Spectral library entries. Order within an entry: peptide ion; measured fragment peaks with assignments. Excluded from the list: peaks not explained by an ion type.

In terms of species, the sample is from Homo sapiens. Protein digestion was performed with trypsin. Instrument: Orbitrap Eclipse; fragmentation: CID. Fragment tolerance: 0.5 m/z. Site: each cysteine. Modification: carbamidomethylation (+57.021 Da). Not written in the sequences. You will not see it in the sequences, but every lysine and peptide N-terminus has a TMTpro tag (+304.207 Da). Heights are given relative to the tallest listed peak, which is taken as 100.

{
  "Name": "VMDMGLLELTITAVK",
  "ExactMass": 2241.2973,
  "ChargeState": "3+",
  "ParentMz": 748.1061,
  "msms": [[451.30, 31, "y1"], [452.23, 6, "y1 M+1"], [550.37, 45, "y2"], [551.36, 8, "y2 M+1"], [603.38, 3, "y3-H2O"], [621.42, 9, "y3"], [650.43, 2, "b3"], [695.54, 15, "b10-H2O++"], [704.55, 9, "b10++"], [722.45, 10, "y4"], [723.38, 5, "y4 M+1"], [802.62, 13, "b12-H2O++"], [811.62, 15, "b12++"], [835.51, 3, "y5"], [838.13, 100, "b13-H2O++"], [847.10, 8, "b13++"], [896.68, 44, "b14++"], [951.56, 4, "b6"], [1064.54, 3, "b7"]]
}
Assignment confidence: 0.99

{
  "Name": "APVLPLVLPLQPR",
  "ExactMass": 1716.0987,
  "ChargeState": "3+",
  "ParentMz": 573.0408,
  "msms": [[272.20, 3, "y2"], [305.81, 4, "y5++"], [362.36, 2, "y6++"], [391.83, 9, "b5++"], [448.45, 18, "b6++"], [498.00, 100, "b7++"], [517.02, 57, "y9++"], [554.52, 99, "b8++"], [564.41, 3, "y10-H2O++"], [610.40, 69, "y5"], [611.38, 22, "y5 M+1"], [685.48, 34, "b4"], [686.48, 10, "b4 M+1"], [723.52, 23, "y6"], [724.50, 9, "y6 M+1"], [822.52, 8, "y7"], [823.60, 3, "y7 M+1"], [895.58, 2, "b6"], [1032.65, 3, "y9"], [1033.67, 2, "y9 M+1"], [1107.75, 4, "b8"], [1108.76, 2, "b8 M+1"]]
}
Assignment confidence: 0.99

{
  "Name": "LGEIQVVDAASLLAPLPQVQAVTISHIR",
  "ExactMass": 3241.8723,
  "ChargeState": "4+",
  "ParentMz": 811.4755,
  "msms": [[512.29, 2, "y4"], [615.55, 23, "b9++"], [675.18, 14, "y12++"], [694.61, 13, "b11++"], [726.47, 4, "y6"], [780.22, 100, "y14++"], [825.61, 3, "y7"], [826.65, 2, "y7 M+1"], [843.25, 30, "b14++"], [845.50, 2, "b5"], [872.31, 70, "y16++"], [896.51, 4, "y8"], [897.60, 3, "y8 M+1"], [928.84, 11, "y17++"], [944.55, 3, "b6"], [1024.73, 4, "y9"], [1043.63, 4, "b7"], [1044.59, 2, "b7 M+1"]]
}
Assignment confidence: 0.99

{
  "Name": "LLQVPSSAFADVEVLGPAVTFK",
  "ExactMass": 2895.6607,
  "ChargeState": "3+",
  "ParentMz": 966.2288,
  "msms": [[451.32, 16, "y1"], [483.69, 9, "y6++"], [598.42, 13, "y2"], [659.59, 8, "b3"], [699.46, 25, "y3"], [700.47, 5, "y3 M+1"], [758.51, 29, "b4"], [759.49, 8, "b4 M+1"], [767.06, 24, "b12++"], [798.49, 9, "y4"], [831.64, 38, "b13++"], [881.12, 100, "b14++"], [937.47, 47, "b15++"], [1023.62, 69, "y7"], [1024.63, 18, "y7 M+1"], [1049.94, 10, "b18++"], [1099.81, 35, "b19++"], [1136.78, 12, "y8"], [1137.75, 5, "y8 M+1"], [1150.28, 13, "b20++"], [1214.84, 25, "b21-H2O++"], [1931.06, 6, "b16"]]
}
Assignment confidence: 0.99